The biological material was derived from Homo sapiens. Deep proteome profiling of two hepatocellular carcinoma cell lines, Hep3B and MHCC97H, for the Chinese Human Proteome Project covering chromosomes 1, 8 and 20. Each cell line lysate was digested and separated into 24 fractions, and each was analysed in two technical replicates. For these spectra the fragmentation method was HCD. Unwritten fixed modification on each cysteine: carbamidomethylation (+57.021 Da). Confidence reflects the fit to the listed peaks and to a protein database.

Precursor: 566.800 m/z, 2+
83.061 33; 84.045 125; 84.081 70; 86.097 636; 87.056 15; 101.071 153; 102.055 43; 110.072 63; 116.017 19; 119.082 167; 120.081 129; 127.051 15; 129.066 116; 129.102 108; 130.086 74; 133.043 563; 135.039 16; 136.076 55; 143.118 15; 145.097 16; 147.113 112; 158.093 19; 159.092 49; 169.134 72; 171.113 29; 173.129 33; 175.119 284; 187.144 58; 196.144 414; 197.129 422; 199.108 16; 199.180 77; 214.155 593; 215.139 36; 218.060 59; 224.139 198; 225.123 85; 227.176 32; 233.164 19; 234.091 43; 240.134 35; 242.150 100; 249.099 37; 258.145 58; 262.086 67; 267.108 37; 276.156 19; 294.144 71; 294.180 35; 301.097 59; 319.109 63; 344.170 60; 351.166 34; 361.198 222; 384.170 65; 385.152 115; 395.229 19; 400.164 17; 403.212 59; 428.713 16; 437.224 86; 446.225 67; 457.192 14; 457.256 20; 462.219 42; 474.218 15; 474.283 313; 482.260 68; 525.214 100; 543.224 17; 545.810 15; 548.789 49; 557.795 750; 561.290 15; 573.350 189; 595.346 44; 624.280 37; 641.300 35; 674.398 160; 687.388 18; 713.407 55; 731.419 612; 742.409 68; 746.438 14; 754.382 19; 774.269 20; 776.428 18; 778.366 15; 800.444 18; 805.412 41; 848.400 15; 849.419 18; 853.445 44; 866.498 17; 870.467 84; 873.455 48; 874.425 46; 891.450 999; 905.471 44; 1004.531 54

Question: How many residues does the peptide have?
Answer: 9 amino acid residues.

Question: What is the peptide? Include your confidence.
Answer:
#1 QICGTVLWR, firm

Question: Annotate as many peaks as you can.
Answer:
891.450: y7
557.795: parent-H2O^2
86.097: imm L/I
731.419: y6
214.155: a2
133.043: imm C(cam)
474.283: y3
175.119: y1
361.198: y2
224.139: b2-H2O
573.350: y4
674.398: y5
101.071: a1
84.045: imm Q-NH3
385.152: b3-NH3
242.150: b2
437.224: y7-H2O^2
225.123: b2-NH3
446.225: y7^2
384.170: b3-H2O
319.109: internal CGT
344.170: y2-NH3
218.060: internal CG
301.097: internal CGT-H2O
258.145: internal GTV
713.407: y6-H2O
1004.531: y8
159.092: imm W
874.425: y7-NH3
240.134: internal GTV-H2O
457.256: y3-NH3
158.093: y1-NH3
543.224: b5-NH3